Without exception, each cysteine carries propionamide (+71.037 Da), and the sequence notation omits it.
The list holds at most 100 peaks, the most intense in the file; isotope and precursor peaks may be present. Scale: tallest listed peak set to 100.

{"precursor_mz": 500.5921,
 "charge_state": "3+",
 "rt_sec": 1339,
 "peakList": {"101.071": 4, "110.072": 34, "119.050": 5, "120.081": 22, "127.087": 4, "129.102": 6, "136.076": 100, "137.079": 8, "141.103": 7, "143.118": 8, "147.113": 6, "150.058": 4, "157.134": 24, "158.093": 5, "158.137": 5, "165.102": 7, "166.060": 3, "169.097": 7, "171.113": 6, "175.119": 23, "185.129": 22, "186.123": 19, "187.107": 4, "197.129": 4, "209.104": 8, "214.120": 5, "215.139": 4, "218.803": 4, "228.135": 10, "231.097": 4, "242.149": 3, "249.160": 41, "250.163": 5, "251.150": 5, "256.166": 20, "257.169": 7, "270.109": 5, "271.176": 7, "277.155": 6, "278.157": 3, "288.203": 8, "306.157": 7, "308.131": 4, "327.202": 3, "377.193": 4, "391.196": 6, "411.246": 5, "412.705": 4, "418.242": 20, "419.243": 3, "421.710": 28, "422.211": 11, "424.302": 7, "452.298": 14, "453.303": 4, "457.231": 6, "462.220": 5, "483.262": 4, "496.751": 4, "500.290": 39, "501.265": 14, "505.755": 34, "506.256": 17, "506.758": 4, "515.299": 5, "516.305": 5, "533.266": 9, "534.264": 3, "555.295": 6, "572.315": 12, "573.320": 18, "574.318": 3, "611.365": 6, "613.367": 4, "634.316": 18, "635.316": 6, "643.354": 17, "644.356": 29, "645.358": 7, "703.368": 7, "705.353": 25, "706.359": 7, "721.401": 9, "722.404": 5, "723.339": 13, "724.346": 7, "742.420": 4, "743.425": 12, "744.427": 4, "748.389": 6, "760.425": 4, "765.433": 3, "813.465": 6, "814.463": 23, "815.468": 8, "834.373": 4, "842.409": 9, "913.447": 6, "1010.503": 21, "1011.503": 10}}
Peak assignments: immonium H = 110.07, immonium Y = 136.08, immonium Y 13C = 137.08, internal PA-28 = 141.10, y1-17 = 158.09, internal PA = 169.10, y1 = 175.12, internal NV-28 = 186.12, internal SV = 187.11, internal VP = 197.13, internal AH = 209.10, internal NV = 214.12, internal LN = 228.14, a2 = 249.16, a2 13C = 250.16, b2 = 277.16, internal PAH = 306.16, internal LNV = 327.20, internal PAHA = 377.19, b3 = 391.20, y8-18^2 = 412.71, y4 = 418.24, y4 13C = 419.24, y8^2 = 421.71, y8^2 13C = 422.21, y9^2 = 457.23, y10-18^2 = 496.75, y10^2 = 505.76, y10^2 13C = 506.26, y10^2 13C2 = 506.76, y5 = 533.27, y6 = 634.32, y6 13C = 635.32, y7 = 705.35, y7 13C = 706.36, y8 = 842.41, y9 = 913.45, y10 = 1010.50, y10 13C = 1011.50
Best match: YLNVPAHATN(+0.98)GSVR
Conf.: 0.99
Formula: C65H102N20O21
Monoisotopic mass: 1498.7528 Da
Precursor mass error: +1.1 ppm
Intensity explained: 51%
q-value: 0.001
Measured neutral mass: 1498.754 Da

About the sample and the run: Peptides were generated by digestion with trypsin. Tandem mass spectra were obtained on Q Exactive.